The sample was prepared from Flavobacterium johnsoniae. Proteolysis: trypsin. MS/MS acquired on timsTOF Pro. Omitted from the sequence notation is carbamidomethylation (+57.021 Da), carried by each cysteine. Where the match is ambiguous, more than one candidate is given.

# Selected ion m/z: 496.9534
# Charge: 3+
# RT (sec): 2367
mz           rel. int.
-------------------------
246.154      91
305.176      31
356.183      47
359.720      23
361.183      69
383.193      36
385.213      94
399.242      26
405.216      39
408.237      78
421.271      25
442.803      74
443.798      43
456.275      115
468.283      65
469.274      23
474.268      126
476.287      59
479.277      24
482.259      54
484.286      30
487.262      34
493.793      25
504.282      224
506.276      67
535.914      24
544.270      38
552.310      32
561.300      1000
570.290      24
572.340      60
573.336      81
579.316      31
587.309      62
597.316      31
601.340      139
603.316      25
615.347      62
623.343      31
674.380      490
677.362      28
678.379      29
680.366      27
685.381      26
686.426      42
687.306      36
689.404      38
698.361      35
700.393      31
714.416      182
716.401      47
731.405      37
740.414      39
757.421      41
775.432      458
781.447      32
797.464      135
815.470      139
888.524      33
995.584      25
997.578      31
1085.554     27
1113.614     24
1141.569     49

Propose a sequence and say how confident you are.
FKEVPITLSLDAR - firm

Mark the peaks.
y2 (246.154) | y3 (361.183) | b3 (405.216) | b7++ (408.237) | y4 (474.268) | a4 (476.287) | y9-H2O++ (484.286) | b4-NH3 (487.262) | b4 (504.282) | y5-NH3 (544.270) | y5 (561.300) | a5 (573.336) | b5 (601.340) | y6 (674.380) | a6 (686.426) | b6 (714.416) | y7-H2O (757.421) | y7 (775.432) | b7-H2O (797.464) | b7 (815.470) | y8 (888.524) | b9-H2O (997.578)

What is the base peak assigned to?
Peak m/z 561.300 -> y5: the last 5 residues (SLDAR), charge 1+.

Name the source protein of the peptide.
Outer membrane protein beta-barrel domain-containing protein (SAMN05444388_10248, A0A1M5ICY0), residues 128 to 140.